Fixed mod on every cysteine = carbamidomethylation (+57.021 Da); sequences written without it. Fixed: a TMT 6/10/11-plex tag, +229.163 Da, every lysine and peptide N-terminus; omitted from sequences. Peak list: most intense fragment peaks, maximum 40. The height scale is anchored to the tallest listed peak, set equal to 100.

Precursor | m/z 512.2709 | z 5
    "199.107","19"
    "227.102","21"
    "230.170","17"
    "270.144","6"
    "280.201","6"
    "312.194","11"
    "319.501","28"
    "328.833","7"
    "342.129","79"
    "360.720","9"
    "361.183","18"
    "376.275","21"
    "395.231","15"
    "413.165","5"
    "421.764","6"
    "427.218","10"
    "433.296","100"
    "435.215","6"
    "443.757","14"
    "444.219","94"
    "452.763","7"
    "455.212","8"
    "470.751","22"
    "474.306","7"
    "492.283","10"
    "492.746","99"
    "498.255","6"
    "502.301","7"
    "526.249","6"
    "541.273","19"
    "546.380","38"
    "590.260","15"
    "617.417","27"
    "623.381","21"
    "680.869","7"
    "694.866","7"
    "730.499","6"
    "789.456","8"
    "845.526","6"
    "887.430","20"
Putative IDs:
1. GPRT[Phospho]PS[Phospho]PPPPIPEDIALGK | 99%
Chemical formula: C104[13C]8H185N25[15N]2O36P2; Theoretical neutral mass: 2556.3160 Da; Intensity explained: 79%; Protein match: Zinc finger CCCH domain-containing protein 13 (ZC3H13, Q5T200); Residues: 260-278; Species: Homo sapiens; Measured neutral mass: 2556.318 Da; Residues the ladder does not order: G1-T4, P5-P8, P9-E13
Peak assignments: 376.275: y1 | 433.296: y2 | 546.380: y3 | 617.417: y4 | 730.499: y5 | 845.526: y6 | 361.183: b4++ | 590.260: b8++ | 623.381: b4-H3PO4 | 312.194: b4-H3PO4++ | 360.720: b5-H3PO4++ | 887.430: b6-H3PO4 | 444.219: b6-H3PO4++ | 492.746: b7-H3PO4++ | 541.273: b8-H3PO4++ | 694.866: b11-H3PO4++ | 199.107: PE-CO internal | 227.102: PE internal | 342.129: PED internal | 455.212: IPED internal | 502.301: PPPPI internal | 526.249: PEDIA internal | 230.170: whole tag

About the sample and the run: In terms of species, the sample is from Homo sapiens. The sample: material: biliary tract cancer cells; strain: KKU-213; time: 30 min; extract: Fe(III)-IMAC phosphopeptide enrichment. Cleaved with trypsin. The spectra were recorded on Q Exactive.